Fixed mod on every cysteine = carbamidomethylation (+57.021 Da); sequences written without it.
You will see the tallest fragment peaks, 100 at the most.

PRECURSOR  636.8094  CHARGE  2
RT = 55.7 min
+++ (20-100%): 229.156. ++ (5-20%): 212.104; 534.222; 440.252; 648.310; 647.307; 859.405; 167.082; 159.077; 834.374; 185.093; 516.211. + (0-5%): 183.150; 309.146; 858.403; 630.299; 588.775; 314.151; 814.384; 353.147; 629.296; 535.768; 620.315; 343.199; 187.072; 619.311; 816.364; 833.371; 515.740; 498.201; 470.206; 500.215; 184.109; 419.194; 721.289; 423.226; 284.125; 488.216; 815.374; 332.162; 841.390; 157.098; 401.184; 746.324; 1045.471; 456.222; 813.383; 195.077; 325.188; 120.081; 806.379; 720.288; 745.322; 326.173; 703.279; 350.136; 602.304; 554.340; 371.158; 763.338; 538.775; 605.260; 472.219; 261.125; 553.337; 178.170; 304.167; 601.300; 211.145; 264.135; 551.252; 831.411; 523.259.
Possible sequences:
* DAPSFSDIPNPI (confidence 99%)
Mods: none; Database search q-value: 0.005; Protein: Alpha-S1-casein (CSN1S1, P02662); Position in protein: 190-201; Organism: Bos taurus
Labelled peaks:
F immonium	120.081
internal PS-CO	157.098
a2	159.077
internal PS-H2O	167.082
internal PN-CO	184.109
internal PS	185.093
b2	187.072
y2-H2O	211.145
internal PN	212.104
y2	229.156
b3	284.125
internal PSF-H2O	314.151
y3-H2O	325.188
y3-NH3	326.173
internal PSF	332.162
y3	343.199
internal FSD	350.136
b4-H2O	353.147
b4	371.158
internal PSFS	419.194
y4-NH3	423.226
y4	440.252
b5-H2O	500.215
internal PSFSD	534.222
y5	553.337
b6	605.260
internal PSFSDI	647.307
b7	720.288
b8	833.371

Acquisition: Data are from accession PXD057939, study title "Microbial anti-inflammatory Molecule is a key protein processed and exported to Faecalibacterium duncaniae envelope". Sampled organism(s): Faecalibacterium duncaniae. Recorded for this sample: strain: A2-165; medium: BHIS-GAC (brain heart infusion, yeast extract, glucose, acetate, cysteine); material: culture supernatant; extract: Oasis HLB solid-phase extraction, 10 kDa filtrate (peptides); time: 25 h (late stationary phase). Peptides analyzed as is, no protease digest. The fragmentation method was HCD, and the measurements were made on Orbitrap Fusion Lumos.